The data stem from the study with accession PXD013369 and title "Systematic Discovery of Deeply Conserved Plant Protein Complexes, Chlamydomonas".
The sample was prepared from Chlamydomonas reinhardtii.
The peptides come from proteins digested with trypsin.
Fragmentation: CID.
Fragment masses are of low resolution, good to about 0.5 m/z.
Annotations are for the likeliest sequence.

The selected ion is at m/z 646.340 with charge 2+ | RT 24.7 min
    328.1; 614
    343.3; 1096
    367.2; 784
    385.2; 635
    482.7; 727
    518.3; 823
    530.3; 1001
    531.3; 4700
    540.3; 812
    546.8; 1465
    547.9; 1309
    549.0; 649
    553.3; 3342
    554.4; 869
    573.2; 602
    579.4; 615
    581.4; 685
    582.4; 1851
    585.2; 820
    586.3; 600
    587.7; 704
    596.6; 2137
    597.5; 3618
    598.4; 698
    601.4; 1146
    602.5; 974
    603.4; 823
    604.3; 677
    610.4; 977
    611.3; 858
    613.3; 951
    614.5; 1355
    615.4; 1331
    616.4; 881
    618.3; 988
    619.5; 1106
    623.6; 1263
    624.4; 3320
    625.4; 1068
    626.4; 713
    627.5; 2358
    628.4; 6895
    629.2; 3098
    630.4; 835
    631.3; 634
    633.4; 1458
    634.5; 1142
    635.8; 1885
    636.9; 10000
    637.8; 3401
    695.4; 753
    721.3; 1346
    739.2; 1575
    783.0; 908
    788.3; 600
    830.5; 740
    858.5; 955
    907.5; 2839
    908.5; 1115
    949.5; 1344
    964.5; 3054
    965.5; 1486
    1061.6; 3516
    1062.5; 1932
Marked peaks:
ion	m/z
y(3)	343.3
y(5)	553.3
y(6)	624.4
y(7)	695.4
y(9)	907.5
y(10)	964.5
y(10)²⁺	482.7
y(11)²⁺	518.3
y(12)²⁺	546.8
y(13)²⁺	582.4
b(5)	328.1
b(6)	385.2
b(10)	739.2
b(12)	949.5
b(6)-H2O	367.2
b(10)-H2O	721.3
precursor-H2O²⁺	636.9
y(5) 13C	554.4
y(6) 13C	625.4
y(9) 13C	908.5
y(10) 13C	965.5
Peptide: GAAGAGPDAAPLPAR (99%)
Calculated monoisotopic mass: 1290.6680 Da
Explained intensity: 39%
Cleavages seen: 9 of 14
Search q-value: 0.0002
Taxon: Chlamydomonas reinhardtii
Measured neutral mass: 1290.665 Da
Order not fixed by the main ion series: G1-A2, P7-D8, P11-L12, P13-R15